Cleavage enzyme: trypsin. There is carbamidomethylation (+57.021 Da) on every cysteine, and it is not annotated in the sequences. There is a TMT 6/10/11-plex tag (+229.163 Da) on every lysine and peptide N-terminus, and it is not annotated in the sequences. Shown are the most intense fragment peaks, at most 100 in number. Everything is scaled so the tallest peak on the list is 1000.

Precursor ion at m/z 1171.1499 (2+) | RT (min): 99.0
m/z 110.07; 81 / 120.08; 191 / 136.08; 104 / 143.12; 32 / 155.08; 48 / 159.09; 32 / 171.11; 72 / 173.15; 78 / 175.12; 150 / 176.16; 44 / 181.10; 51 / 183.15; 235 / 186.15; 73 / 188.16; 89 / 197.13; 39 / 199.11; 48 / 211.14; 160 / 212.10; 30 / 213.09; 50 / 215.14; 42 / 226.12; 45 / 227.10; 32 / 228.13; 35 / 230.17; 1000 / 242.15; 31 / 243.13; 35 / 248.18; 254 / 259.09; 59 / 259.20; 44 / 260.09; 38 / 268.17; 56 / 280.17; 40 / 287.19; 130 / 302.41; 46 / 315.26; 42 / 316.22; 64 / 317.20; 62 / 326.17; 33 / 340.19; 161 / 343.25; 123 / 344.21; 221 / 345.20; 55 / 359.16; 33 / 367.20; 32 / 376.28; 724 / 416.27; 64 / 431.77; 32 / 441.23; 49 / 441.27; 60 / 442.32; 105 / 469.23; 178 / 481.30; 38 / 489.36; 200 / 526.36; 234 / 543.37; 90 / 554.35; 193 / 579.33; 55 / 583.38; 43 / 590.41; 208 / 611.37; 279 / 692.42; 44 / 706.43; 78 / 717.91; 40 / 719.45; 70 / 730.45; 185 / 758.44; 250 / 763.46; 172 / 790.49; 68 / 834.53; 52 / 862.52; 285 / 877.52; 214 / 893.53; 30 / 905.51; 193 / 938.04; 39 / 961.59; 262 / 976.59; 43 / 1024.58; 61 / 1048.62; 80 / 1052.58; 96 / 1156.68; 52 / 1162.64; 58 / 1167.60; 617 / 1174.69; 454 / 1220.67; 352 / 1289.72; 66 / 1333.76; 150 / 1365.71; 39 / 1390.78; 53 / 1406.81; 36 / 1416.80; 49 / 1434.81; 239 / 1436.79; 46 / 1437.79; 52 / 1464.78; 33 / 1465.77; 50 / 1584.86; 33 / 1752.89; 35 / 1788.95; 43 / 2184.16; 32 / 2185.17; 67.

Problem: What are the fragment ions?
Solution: [(376.28, "y1 +K"), (489.36, "y2 +I"), (590.41, "y3 +T"), (719.45, "y4 +E"), (790.49, "y5 +A"), (877.52, "y6 +S"), (976.59, "y7 +V"), (1174.69, "y9 +PT"), (1289.72, "y10 +D"), (1436.79, "y11 +F"), (287.19, "b1 +G"), (344.21, "b2 +G"), (441.27, "b3 +P"), (554.35, "b4 +L"), (611.37, "b5 +G"), (758.44, "b6 +F"), (905.51, "b7 +F"), (1052.58, "b8 +F"), (1167.60, "b9 +D"), (1365.71, "b11 +PT"), (1464.78, "b12 +V"), (1156.68, "y9-H2O"), (579.33, "y9-NH3++"), (259.20, "a1"), (316.22, "a2"), (526.36, "a4"), (583.38, "a5"), (730.45, "a6"), (1024.58, "a8"), (1162.64, "p-NH3++"), (268.17, "int(GPL)"), (120.08, "immonium F"), (230.17, "tag ion"), (1437.79, "y11 13C")]

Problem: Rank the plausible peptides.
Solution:
#1 GGPLGFFFDPTVSAETIK (confidence 0.99)

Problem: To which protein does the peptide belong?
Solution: Ammonium transporter (Synpcc7942_0442, Q31R45), residues 151 to 168; it is shared, with other genes numbering 3.